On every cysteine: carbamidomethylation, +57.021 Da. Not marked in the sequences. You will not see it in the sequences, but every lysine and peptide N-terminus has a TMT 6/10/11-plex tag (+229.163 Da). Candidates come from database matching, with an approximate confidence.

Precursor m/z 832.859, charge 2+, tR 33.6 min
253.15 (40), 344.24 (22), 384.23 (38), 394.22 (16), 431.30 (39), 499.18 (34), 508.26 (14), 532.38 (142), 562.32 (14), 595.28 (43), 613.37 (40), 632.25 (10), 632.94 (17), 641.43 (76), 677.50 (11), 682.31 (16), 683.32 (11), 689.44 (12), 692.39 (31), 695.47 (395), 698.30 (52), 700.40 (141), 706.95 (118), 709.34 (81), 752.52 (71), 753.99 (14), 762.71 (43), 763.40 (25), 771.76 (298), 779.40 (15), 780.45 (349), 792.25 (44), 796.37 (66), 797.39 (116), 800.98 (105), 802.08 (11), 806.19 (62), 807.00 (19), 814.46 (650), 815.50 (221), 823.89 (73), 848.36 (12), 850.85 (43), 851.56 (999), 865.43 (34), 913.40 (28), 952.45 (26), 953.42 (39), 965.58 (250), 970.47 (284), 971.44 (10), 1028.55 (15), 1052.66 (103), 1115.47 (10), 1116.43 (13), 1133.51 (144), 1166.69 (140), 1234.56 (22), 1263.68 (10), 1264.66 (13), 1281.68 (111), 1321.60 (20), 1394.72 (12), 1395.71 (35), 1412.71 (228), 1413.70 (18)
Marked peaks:
mz,ion
253.15,y2
344.24,b1
384.23,y3
431.30,b2
499.18,y4
532.38,b3
595.28,y5-H2O
613.37,y5
677.50,b4-H2O
695.47,b4
700.40,y6
752.52,b5
796.37,y7-H2O
797.39,y7-NH3
814.46,y7
815.50,y7 M+1
823.89,precursor-H2O^2
851.56,b6
913.40,y8
952.45,y9-H2O
953.42,y9-NH3
965.58,b7
970.47,y9
971.44,y9 M+1
1052.66,b8
1133.51,y10
1166.69,b9
1234.56,y11
1263.68,b10-H2O
1281.68,b10
1394.72,b11-H2O
1395.71,b11-NH3
1412.71,b11
1413.70,b11 M+1
Rank 1: NSTYGVNSNDMM(ox)S
ID confidence: confident
Other possibilities: none close
Formula: C63[13C]4H106N17[15N]O27S2
Calculated monoisotopic mass: 1663.7021 Da
Intensity explained: 74%
Backbone bonds with an ion: 11 of 12
Protein match: Exportin-7 (XPO7, Q9UIA9)
Protein's organism: Homo sapiens

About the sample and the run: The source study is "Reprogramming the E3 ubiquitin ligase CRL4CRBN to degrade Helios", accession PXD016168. Material from Homo sapiens was analysed. Recorded for this sample: run type: fraction series; strain: Jurkat; material: cells; health: T-cell acute lymphoblastic leukemia cell line; time: 4 hours; tmt channels: vehicle (DMSO) x3, ALV1 1 µM, ALV2 1 µM; fraction: 12. The digestion used trypsin. Instrument: Orbitrap Fusion Lumos; fragmentation: CID. Fragment masses are of low resolution, good to about 0.5 m/z.